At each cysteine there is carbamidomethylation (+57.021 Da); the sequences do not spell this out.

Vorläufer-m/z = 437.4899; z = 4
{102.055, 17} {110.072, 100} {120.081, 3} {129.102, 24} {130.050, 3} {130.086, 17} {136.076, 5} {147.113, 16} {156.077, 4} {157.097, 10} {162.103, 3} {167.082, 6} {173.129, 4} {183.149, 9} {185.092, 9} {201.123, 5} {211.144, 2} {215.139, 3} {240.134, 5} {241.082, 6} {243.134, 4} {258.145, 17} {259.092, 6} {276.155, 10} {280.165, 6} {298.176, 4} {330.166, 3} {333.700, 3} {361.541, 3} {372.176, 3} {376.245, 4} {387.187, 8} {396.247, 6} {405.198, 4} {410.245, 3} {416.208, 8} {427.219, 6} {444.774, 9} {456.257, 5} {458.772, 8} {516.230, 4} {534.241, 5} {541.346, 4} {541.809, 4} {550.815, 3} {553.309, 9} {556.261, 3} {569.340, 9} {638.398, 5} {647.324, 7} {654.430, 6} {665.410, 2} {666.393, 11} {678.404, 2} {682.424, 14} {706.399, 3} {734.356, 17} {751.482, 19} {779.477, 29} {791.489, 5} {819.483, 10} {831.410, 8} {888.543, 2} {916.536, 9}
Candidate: PLARDLLHPSLEEEK [confident]
Molecular formula: C77H127N21O25; Matched intensity: 82%; Backbone bonds with an ion: 11 of 14; Protein match: Small ribosomal subunit protein eS27-like (Rps27l, Q6ZWY3); Residues: 2-16; Taxon: Mus musculus; Order taken from the database: P1-L2, A3-D5
Fragment ions: immonium E at 102.055, immonium H at 110.072, y1-H2O at 129.102, y1-NH3 at 130.086, y1 at 147.113, PS-CO internal at 157.097, PS-H2O internal at 167.082, SL-CO internal at 173.129, a2 at 183.149, PS internal at 185.092, SL internal at 201.123, b2 at 211.144, LE-CO internal at 215.139, EE-H2O internal at 241.082, LE internal at 243.134, y2-H2O at 258.145, EE internal at 259.092, y2 at 276.155, PSL-H2O internal at 280.165, PSL internal at 298.176, SLE internal at 330.166, b6^2 at 333.700, LEE internal at 372.176, y3-H2O at 387.187, y3 at 405.198, y7^2 at 416.208, PSLE internal at 427.219, LARD internal at 456.257, b8^2 at 458.772, y4-H2O at 516.230, y4 at 534.241, b10-H2O^2 at 541.809, b10^2 at 550.815, b5 at 553.309, PSLEE internal at 556.261, a6 at 638.398, y5 at 647.324, b6 at 666.393, y6 at 734.356, a7 at 751.482, b7 at 779.477, y7 at 831.410, a8 at 888.543, b8 at 916.536

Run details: This one is from Mus musculus. Recorded for this sample: fraction: SAX fraction pH 3. Proteolytic enzyme: trypsin. Fragmentation technique: HCD.